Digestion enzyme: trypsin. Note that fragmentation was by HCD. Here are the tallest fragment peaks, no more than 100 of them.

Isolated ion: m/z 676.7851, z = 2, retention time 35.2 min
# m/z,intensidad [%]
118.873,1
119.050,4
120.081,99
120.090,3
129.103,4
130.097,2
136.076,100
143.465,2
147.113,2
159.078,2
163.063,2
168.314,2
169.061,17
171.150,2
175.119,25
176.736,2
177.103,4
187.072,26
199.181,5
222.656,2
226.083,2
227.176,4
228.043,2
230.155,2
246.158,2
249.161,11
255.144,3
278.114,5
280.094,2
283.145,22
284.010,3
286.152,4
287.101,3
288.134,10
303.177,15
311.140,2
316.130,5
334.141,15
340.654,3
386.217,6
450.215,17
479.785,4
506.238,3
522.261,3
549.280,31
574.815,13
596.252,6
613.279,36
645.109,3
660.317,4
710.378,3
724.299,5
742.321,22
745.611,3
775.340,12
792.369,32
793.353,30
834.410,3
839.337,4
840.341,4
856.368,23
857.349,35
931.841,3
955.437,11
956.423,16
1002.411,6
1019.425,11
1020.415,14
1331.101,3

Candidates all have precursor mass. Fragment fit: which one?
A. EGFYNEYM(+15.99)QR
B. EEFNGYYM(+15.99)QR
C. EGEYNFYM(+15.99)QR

Option A: EGFYNEYM(+15.99)QR. Number of matched b and y ions: 9 for A, 4 for B and 5 for C.

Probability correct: 99%
Explained peaks: immonium Y = 136.08, immonium F = 120.08, y4 = 613.28, y6-CH4SO = 792.37, y4-CH4SO = 549.28, b2 = 187.07, y1 = 175.12, y6 = 856.37, y5 = 742.32, FY-CO internal = 283.15, b2-H2O = 169.06, y3 = 450.22, b3 = 334.14, y2 = 303.18, y7 = 1019.43, y3-CH4SO = 386.22, y4-NH3 = 596.25, y7-NH3 = 1002.41, YN internal = 278.11, b3-H2O = 316.13, y2-NH3 = 286.15, y6-NH3 iso1 = 840.34, y6-NH3 = 839.34, FY internal = 311.14, a2 = 159.08